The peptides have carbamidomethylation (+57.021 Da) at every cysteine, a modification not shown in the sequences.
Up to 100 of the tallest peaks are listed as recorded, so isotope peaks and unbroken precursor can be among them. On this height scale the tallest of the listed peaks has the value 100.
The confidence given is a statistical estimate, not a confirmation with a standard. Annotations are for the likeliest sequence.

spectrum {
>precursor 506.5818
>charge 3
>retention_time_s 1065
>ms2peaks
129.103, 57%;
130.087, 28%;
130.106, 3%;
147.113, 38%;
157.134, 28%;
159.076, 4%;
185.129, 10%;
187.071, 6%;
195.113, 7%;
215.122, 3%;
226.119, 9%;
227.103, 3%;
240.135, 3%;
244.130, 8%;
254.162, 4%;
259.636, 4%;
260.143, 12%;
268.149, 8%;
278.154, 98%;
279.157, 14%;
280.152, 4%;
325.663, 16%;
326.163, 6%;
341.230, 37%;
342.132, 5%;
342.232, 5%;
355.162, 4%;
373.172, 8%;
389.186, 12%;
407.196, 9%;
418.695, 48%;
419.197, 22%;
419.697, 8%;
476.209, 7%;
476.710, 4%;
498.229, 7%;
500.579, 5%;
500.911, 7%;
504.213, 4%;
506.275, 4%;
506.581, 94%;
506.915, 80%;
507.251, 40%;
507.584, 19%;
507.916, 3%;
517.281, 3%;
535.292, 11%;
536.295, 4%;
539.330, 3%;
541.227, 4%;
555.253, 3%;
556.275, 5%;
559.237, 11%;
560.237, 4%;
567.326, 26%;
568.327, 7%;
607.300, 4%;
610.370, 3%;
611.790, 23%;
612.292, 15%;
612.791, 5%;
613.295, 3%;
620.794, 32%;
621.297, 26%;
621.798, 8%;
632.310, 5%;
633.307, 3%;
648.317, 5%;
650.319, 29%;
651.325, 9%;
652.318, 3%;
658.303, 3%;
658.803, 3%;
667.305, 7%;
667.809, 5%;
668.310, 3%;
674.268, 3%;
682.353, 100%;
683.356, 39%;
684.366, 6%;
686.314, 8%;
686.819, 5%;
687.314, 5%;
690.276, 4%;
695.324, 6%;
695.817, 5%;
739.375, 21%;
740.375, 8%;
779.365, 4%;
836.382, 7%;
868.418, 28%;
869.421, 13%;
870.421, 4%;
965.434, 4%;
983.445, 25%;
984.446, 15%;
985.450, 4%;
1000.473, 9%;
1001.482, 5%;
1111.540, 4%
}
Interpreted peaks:
mz,ion
129.103,y1-H2O+
130.087,y1-NH3+
130.106,y1-H2O+ iso1
147.113,y1+
157.134,a2+
159.076,internal GE-CO
185.129,b2+
187.071,internal GE
227.103,internal PE
244.130,internal DK
254.162,internal RP
259.636,y4-NH3++
260.143,y2-H2O+
268.149,y4++
278.154,y2+
279.157,y2+ iso1
325.663,y5++
326.163,y5++ iso1
341.230,b3+
342.132,internal PED
342.232,b3+ iso1
355.162,internal EDK-H2O
373.172,internal EDK
389.186,y3-H2O+
407.196,y3+
418.695,y7++
419.197,y7++ iso1
419.697,y7++ iso2
476.209,y8++
476.710,y8++ iso1
498.229,internal RPED
500.579,precursor-H2O+++
500.911,precursor-H2O+++ iso1
504.213,internal DKEM
506.581,precursor+++
506.915,precursor+++ iso1
507.251,precursor+++ iso2
507.584,precursor+++ iso3
517.281,y4-H2O+
535.292,y4+
536.295,y4+ iso1
539.330,a5+
556.275,b10++
567.326,b5+
568.327,b5+ iso1
611.790,b11-H2O++
612.292,b11-H2O++ iso1
612.791,b11-H2O++ iso2
613.295,b11-H2O++ iso3
620.794,b11++
621.297,b11++ iso1
621.798,b11++ iso2
632.310,y5-H2O+
650.319,y5+
651.325,y5+ iso1
658.303,y11-H2O++
658.803,y11-H2O++ iso1
667.305,y11++
667.809,y11++ iso1
668.310,y11++ iso2
682.353,b6+
683.356,b6+ iso1
684.366,b6+ iso2
686.314,b12++
686.819,b12++ iso1
687.314,b12++ iso2
739.375,b7+
740.375,b7+ iso1
779.365,y6+
836.382,y7+
868.418,b8+
869.421,b8+ iso1
870.421,b8+ iso2
965.434,b9-H2O+
983.445,b9+
984.446,b9+ iso1
985.450,b9+ iso2
1111.540,b10+
Ranked matches: {"ALRPEDGEDKEMK": "high, 99%"}
Modified residues: none | Elemental formula: C62H104N18O24S | Monoisotopic mass: 1516.7192 Da | Bond coverage: 10 of 12 | Source protein: Mitotic interactor and substrate of PLK1 (MISP, Q8IVT2) | Protein positions: 110-122 | Protein's organism: Homo sapiens | Observed mass: 1516.724 Da

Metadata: Species sampled: Homo sapiens. Dissociation method: HCD.